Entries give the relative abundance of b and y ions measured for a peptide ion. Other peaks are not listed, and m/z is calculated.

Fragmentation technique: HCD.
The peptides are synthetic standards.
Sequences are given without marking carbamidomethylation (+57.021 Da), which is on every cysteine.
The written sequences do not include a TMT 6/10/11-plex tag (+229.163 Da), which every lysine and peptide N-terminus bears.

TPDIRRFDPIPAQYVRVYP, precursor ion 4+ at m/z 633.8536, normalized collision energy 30
116.071   30 [y1]
279.134   10 [y2]
331.218   20 [b1]
410.898   420 [b8+++]
443.249   10 [b9+++]
480.944   80 [b10+++]
513.294   20 [b11+++]
534.303   10 [y4]
536.974   20 [b12+++]
543.298   720 [b3]
546.795   60 [y9++]
579.660   20 [b13+++]
615.843   90 [b8++]
626.344   20 [y15+++]
633.372   60 [y5]
664.039   750 [y16+++]
664.370   1000 [b9++]
720.912   50 [b10++]
796.435   30 [y6]
806.448   20 [b18+++]
924.494   20 [y7]
995.531   20 [y8]
1092.584   70 [y9]
1302.720   150 [y11]

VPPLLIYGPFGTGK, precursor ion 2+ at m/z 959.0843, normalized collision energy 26
329.239   390 [b1]
426.291   20 [b2]
433.297   10 [y2]
591.366   10 [y4]
636.428   20 [b4]
749.512   30 [b5]
794.969   1000 [y13++]
835.488   30 [y6]
862.596   40 [b6]
892.509   60 [y7]
1025.660   30 [b7]
1055.572   60 [y8]
1082.681   10 [b8]
1168.656   30 [y9]
1281.740   20 [y10]
1491.877   10 [y12]
1588.930   180 [y13]

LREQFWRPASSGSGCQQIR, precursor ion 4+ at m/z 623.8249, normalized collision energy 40
175.119   1000 [y1]
250.181   160 [b2++]
288.203   210 [y2]
314.703   90 [b3++]
343.254   120 [b1]
352.679   50 [y5++]
378.732   90 [b4++]
415.907   60 [b7+++]
416.262   290 [y3]
448.258   30 [b8+++]
452.266   180 [b5++]
471.937   30 [b9+++]
529.958   30 [b11+++]
544.320   490 [y4]
548.965   50 [b12+++]
577.976   100 [b13+++]
596.983   370 [b14+++]
623.356   820 [b7++]
628.398   80 [b3]
650.326   180 [b15+++]
693.013   100 [b16+++]
702.344   40 [y13++]
704.351   240 [y5]
707.401   60 [b9++]
735.699   30 [b17+++]
750.917   40 [b10++]
761.372   410 [y6]
773.394   130 [b18+++]
794.433   40 [b11++]
795.384   120 [y14++]
822.944   80 [b12++]
848.404   220 [y7]
866.460   60 [b13++]
868.918   110 [y15++]
894.971   190 [b14++]
905.426   350 [y8]
932.947   70 [y16++]
974.986   80 [b15++]
992.458   230 [y9]
997.469   80 [y17++]
1039.015   60 [b16++]
1079.490   190 [y10]
1089.604   150 [b6]
1150.527   70 [y11]
1247.580   220 [y12]

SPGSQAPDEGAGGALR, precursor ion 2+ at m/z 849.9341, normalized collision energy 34
175.119   250 [y1]
317.202   1000 [b1]
558.308   62 [b4]
601.342   312 [y7]
686.367   250 [b5]
691.837   312 [y15++]
730.384   688 [y8]
757.404   375 [b6]
942.464   438 [y10]
969.484   312 [b8]
1013.501   188 [y11]
1098.526   62 [b9]
1285.613   62 [y14]
1382.666   625 [y15]

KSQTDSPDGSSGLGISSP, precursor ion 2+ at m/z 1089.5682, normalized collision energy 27
116.071   30 [y1]
203.103   40 [y2]
290.135   20 [y3]
587.428   60 [b1]
630.346   30 [y7]
717.378   20 [y8]
731.383   40 [b10++]
774.899   40 [b11++]
802.519   30 [b3]
803.410   130 [b12++]
859.952   450 [b13++]
861.431   60 [y10]
888.462   550 [b14++]
903.566   20 [b4]
945.004   1000 [b15++]
988.520   630 [b16++]
1018.593   410 [b5]
1032.036   770 [b17++]
1073.511   60 [y12]
1105.625   110 [b6]
1160.543   130 [y13]
1317.705   180 [b8]
1374.727   20 [b9]
1461.759   40 [b10]
1548.791   30 [b11]
1718.896   20 [b13]

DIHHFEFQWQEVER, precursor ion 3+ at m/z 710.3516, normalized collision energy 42
175.119   300 [y1]
298.174   30 [b3++]
304.162   50 [y2]
345.197   640 [b1]
366.703   350 [b4++]
403.230   120 [y3]
440.237   110 [b5++]
458.281   600 [b2]
504.759   180 [b6++]
532.273   60 [y4]
578.293   60 [b7++]
595.340   1000 [b3]
642.322   50 [b8++]
660.331   80 [y5]
732.399   60 [b4]
846.410   120 [y6]
974.469   50 [y7]
1121.537   80 [y8]
1250.580   70 [y9]
1397.648   50 [y10]

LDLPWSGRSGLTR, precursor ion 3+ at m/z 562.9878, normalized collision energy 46
175.119   320 [y1]
276.167   30 [y2]
343.254   100 [b1]
373.717   20 [y7++]
389.251   20 [y3]
417.233   20 [y8++]
446.272   50 [y4]
458.281   1000 [b2]
510.273   10 [y9++]
533.304   120 [y5]
558.799   100 [y10++]
571.365   470 [b3]
577.830   10 [b8++]
615.341   160 [y11++]
649.856   20 [b10++]
668.418   30 [b4]
672.855   10 [y12++]
756.922   10 [b12++]
833.459   10 [y8]
854.497   20 [b5]
1116.591   20 [y10]

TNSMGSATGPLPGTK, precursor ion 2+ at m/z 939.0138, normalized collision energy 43
331.218   200 [b1]
376.276   320 [y1]
445.261   190 [b2]
477.323   110 [y2]
532.293   300 [b3]
534.345   90 [y3]
631.398   1000 [y4]
663.333   180 [b4]
720.355   180 [b5]
744.482   30 [y5]
807.387   280 [b6]
841.534   40 [y6]
878.424   140 [b7]
898.556   60 [y7]
979.472   100 [b8]
999.604   30 [y8]
1036.493   170 [b9]
1133.546   20 [b10]
1157.673   10 [y10]
1214.694   20 [y11]
1246.630   20 [b11]

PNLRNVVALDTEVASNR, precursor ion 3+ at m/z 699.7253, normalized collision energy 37
175.119   1000 [y1]
289.162   30 [y2]
355.729   190 [b4++]
376.194   60 [y3]
412.751   210 [b5++]
441.266   110 [b2]
447.231   140 [y4]
462.285   150 [b6++]
511.819   200 [b7++]
546.299   300 [y5]
547.338   330 [b8++]
554.350   90 [b3]
603.880   170 [b9++]
661.393   760 [b10++]
675.342   120 [y6]
711.917   130 [b11++]
776.390   710 [y7]
825.972   90 [b13++]
828.955   80 [y15++]
861.491   60 [b14++]
891.417   230 [y8]
962.029   120 [b16++]
1004.501   140 [y9]
1075.538   180 [y10]
1093.668   40 [b8]
1174.606   60 [y11]
1387.718   50 [y13]

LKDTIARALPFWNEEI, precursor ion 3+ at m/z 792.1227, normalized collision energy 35
132.102   268 [y1]
261.145   56 [y2]
343.254   56 [b1]
350.760   28 [b2++]
390.187   42 [y3]
408.273   761 [b3++]
458.797   70 [b4++]
504.230   28 [y4]
515.339   70 [b5++]
550.858   28 [b6++]
628.908   211 [b7++]
664.427   268 [b8++]
720.969   676 [b9++]
769.495   183 [b10++]
815.539   169 [b3]
843.029   1000 [b11++]
936.069   451 [b12++]
993.090   606 [b13++]
1016.557   28 [y15++]
1057.612   409 [b14++]
1122.133   113 [b15++]